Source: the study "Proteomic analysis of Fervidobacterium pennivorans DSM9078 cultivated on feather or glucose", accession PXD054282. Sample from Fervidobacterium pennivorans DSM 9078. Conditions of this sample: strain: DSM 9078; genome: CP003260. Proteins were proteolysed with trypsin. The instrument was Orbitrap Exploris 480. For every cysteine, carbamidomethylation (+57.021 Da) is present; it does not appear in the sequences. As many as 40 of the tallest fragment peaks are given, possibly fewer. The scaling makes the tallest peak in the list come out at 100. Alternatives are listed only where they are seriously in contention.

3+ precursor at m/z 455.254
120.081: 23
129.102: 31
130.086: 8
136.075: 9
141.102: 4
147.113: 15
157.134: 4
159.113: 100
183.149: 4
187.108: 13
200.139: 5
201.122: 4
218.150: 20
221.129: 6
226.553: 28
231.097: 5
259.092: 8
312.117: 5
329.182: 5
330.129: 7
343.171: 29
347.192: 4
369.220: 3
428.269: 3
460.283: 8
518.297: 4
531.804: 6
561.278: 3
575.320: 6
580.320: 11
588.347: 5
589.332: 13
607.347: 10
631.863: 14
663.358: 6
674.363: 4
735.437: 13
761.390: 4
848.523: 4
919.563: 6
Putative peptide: SVEEAIKFIEAK - 99%
PTMs: none; Bonds covered: 8 of 11; Species: Fervidobacterium pennivorans; Neutral mass: 1362.740 Da; Order not fixed by the main ion series: S1-V2, F8-I9
Fragment assignments:
120.081: 23 "imm. F"
129.102: 31 "y1-18"
130.086: 8 "y1-17"
136.075: 9 "none"
141.102: 4 "none"
147.113: 15 "y1"
157.134: 4 "none"
159.113: 100 "a2"
183.149: 4 "none"
187.108: 13 "b2"
200.139: 5 "y2-18"
201.122: 4 "y2-17"
218.150: 20 "y2"
221.129: 6 "none"
226.553: 28 "none"
231.097: 5 "EE-28 internal"
259.092: 8 "EE internal"
312.117: 5 "EEA-18 internal"
329.182: 5 "y3-18"
330.129: 7 "EEA internal"
343.171: 29 "none"
347.192: 4 "y3"
369.220: 3 "none"
428.269: 3 "none"
460.283: 8 "none"
518.297: 4 "KFIE internal"
531.804: 6 "none"
561.278: 3 "none"
575.320: 6 "none"
580.320: 11 "y10-18^2"
588.347: 5 "none"
589.332: 13 "y10^2"
607.347: 10 "y5"
631.863: 14 "none"
663.358: 6 "none"
674.363: 4 "none"
735.437: 13 "y6"
761.390: 4 "none"
848.523: 4 "y7"
919.563: 6 "y8"